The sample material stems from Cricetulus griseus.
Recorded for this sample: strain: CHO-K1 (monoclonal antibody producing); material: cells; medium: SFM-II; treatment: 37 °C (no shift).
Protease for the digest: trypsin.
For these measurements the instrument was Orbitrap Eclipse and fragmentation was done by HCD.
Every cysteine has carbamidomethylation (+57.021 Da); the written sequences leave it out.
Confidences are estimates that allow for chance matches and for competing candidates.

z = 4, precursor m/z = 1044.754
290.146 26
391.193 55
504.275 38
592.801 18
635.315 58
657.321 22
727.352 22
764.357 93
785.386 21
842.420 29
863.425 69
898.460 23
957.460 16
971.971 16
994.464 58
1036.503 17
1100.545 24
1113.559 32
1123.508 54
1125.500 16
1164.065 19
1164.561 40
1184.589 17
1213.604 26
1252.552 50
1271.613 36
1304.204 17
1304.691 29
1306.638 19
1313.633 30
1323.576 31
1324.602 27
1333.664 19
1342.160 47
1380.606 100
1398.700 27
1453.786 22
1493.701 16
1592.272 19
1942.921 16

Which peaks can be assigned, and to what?
y(2) +DR (290.146) | y(3) +T (391.193) | y(4) +L (504.275) | y(5) +M (635.315) | y(6) +E (764.357) | y(7) +V (863.425) | y(8) +M (994.464) | y(9) +E (1123.508) | y(10) +E (1252.552) | y(11) +A (1323.576) | y(12) +G (1380.606) | y(13) +L (1493.701) | b(6) (785.386) | b(7) +L (898.460) | b(9) +SQ (1113.559) | b(10) +A (1184.589) | b(10)^2+ (592.801) | b(11) +E (1313.633) | b(11)^2+ (657.321) | b(20)^2+ (1164.065) | b(21)^2+ +V (1213.604) | b(23)^2+ +DA (1306.638) | b(24)^2+ +A (1342.160) | b(25)^2+ +L (1398.700) | b(13)-18^2+ (727.352) | b(24)-17^2+ (1333.664) | b(20)^2+ 13C (1164.561)

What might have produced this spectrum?
ERLQEELSQAEGTIDELKEQVDAALGAEEMVEMLTDR
Conf.: firm

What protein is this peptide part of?
Dynactin subunit 1 (A0A8C2LRX9), residues 410 to 446; the same sequence is also encoded elsewhere (other genes: 5).

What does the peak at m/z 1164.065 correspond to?
m/z 1164.065 is due to b(20)^2+, that is, the first 20 residues (ERLQEELSQAEGTIDELKEQ), charge 2+.